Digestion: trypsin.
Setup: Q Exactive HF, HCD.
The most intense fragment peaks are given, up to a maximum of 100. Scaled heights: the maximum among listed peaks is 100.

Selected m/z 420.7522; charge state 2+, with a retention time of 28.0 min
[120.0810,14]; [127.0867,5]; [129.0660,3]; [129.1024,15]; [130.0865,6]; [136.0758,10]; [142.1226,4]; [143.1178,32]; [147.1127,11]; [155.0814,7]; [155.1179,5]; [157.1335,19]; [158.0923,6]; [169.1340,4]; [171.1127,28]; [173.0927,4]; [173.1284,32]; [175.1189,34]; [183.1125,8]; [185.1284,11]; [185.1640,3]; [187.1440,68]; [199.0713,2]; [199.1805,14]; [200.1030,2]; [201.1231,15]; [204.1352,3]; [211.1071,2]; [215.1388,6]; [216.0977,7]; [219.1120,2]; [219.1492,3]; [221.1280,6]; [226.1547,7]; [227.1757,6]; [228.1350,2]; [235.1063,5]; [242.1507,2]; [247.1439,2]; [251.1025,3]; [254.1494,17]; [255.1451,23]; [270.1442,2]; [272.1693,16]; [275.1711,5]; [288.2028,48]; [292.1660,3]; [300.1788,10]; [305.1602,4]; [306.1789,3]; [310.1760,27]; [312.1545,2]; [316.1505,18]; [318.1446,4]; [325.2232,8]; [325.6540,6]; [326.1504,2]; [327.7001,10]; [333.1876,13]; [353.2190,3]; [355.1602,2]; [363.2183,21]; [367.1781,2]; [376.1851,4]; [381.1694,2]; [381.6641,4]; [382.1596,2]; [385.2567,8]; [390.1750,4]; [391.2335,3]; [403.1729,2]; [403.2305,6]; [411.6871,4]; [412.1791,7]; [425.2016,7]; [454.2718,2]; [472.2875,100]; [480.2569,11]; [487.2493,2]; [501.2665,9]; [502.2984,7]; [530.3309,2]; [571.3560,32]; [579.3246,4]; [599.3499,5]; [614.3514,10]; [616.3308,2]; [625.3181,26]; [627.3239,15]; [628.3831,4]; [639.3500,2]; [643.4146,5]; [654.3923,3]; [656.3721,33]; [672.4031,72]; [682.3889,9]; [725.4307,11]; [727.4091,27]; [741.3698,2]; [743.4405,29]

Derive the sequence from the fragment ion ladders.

The precursor's neutral mass is 839.490 Da, given m/z 420.7522 and charge 2+.

From the C-terminus, the y series, with water plus one proton (19.018) as its origin:
y1 175.1189: +156.1011 = R
y2 288.2028: +113.0839 = L/I
y3 403.2305: +115.0277 = D
y4 502.2984: +99.0679 = V
y5 599.3499: +97.0515 = P
y6 656.3721: +57.0222 = G
y7 727.4091: +71.0370 = A
What remains between the final y ion and the whole peptide (MH+)? 113.09 = L/I

b series, N-terminal end first, starting from the mass of a proton (1.007):
b2 185.1284: +184.1211 = maybe A + L/I; order not shown
b3 242.1507: +57.0223 = G

The matched peptide is IAGPVDIR, calculated mass 839.487 Da. The mass differences alone cannot distinguish L from I.

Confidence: 99%
Identified fragments: a2 at 157.1335 | y1-NH3 at 158.0923 | y1 at 175.1189 | b2 at 185.1284 | b3 at 242.1507 | y2 at 288.2028 | y5++ at 300.1788 | y3 at 403.2305 | y4 at 502.2984 | y5 at 599.3499 | y6-NH3 at 639.3500 | y6 at 656.3721 | y7 at 727.4091